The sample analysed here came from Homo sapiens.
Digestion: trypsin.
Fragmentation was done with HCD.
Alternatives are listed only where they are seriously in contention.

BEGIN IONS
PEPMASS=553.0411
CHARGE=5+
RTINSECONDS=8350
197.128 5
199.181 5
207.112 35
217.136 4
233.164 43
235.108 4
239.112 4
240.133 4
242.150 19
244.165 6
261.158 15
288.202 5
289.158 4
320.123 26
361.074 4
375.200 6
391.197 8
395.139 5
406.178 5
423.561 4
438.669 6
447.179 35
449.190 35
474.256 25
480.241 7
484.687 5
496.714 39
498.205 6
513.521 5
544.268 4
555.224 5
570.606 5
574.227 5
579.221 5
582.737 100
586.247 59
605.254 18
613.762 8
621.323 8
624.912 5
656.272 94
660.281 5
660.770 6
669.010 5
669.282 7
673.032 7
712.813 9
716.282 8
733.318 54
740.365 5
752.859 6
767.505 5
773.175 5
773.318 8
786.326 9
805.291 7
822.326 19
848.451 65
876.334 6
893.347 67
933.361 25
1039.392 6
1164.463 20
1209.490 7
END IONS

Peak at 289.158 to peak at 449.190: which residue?
The peaks are 160.032 apart, matching cysteine (C) with carbamidomethylation with residue mass 160.031.

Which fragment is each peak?
internal-AY-CO: 207.112
internal-LF-CO: 233.164
internal-AY: 235.108
internal-TH: 239.112
b(3): 242.150
internal-LF: 261.158
y(2): 289.158
internal-FGD: 320.123
internal-AYC[Carbamidomethyl]: 395.139
y(6)-NH3²⁺: 438.669
y(6)²⁺: 447.179
y(3): 449.190
y(7)²⁺: 496.714
y(9)-NH3²⁺: 574.227
y(9)²⁺: 582.737
y(4): 586.247
b(10)²⁺: 605.254
y(10)²⁺: 656.272
b(11)-H2O²⁺: 660.281
b(11)-NH3²⁺: 660.770
b(11)²⁺: 669.282
y(11)²⁺: 712.813
y(5): 733.318
y(18)³⁺: 786.326
y(6)-NH3: 876.334
y(6): 893.347
y(9): 1164.463
b(10): 1209.490

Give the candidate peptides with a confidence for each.
1. GLAYC[Carbamidomethyl]ETHYNQLFGDVC[Carbamidomethyl]FHC[Carbamidomethyl]NR: 0.99